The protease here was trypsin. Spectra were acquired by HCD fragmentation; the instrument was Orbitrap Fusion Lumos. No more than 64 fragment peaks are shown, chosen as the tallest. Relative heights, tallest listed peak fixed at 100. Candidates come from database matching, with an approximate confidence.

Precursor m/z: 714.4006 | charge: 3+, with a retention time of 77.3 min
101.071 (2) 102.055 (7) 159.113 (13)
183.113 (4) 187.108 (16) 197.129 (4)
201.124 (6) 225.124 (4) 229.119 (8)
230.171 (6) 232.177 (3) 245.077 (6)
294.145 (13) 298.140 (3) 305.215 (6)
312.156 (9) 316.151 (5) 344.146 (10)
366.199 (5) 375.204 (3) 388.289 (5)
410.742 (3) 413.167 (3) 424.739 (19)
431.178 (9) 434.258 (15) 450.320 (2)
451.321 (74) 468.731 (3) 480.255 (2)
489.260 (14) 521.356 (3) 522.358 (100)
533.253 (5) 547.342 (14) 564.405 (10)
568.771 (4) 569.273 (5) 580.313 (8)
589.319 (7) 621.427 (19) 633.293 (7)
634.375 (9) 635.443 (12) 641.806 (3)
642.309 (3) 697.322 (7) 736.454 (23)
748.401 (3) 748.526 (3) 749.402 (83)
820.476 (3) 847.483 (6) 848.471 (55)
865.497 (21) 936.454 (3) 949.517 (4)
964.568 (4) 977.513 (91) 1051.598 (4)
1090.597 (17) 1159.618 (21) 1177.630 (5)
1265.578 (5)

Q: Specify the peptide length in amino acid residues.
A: Residue count: 14.

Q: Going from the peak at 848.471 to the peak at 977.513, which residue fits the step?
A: It works out to 129.042, which fits glutamate (E) (residue mass 129.043).

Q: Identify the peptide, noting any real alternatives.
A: (+304.21)-EISDVEISVEDVAK(+304.21), 99%

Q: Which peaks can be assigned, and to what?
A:
102.055 imm E
159.113 int(SV-CO)
183.113 int(IS-H2O)
187.108 int(SV)
201.124 int(IS)
229.119 int(VE)
245.077 int(ED)
298.140 int(ISD-H2O)
305.215 tag ion
316.151 int(ISD)
344.146 int(DVE)
424.739 y5-NH3²⁺
431.178 int(SDVE)
434.258 b1
451.321 y1
522.358 y2
547.342 b2
621.427 y3
634.375 b3
736.454 y4
749.402 b4
820.476 a5
847.483 y5-H2O
848.471 b5
865.497 y5
949.517 a6
964.568 y6
977.513 b6
1051.598 y7
1090.597 b7
1159.618 b8-H2O
1177.630 b8

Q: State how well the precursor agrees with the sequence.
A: Against the calculated m/z of 714.3993, the error is +1.8 ppm.

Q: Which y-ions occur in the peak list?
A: y1, y2, y3, y4, y5, y6 and y7.

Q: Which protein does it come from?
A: Titin (Ttn, A2ASS6), residues 3514 to 3527.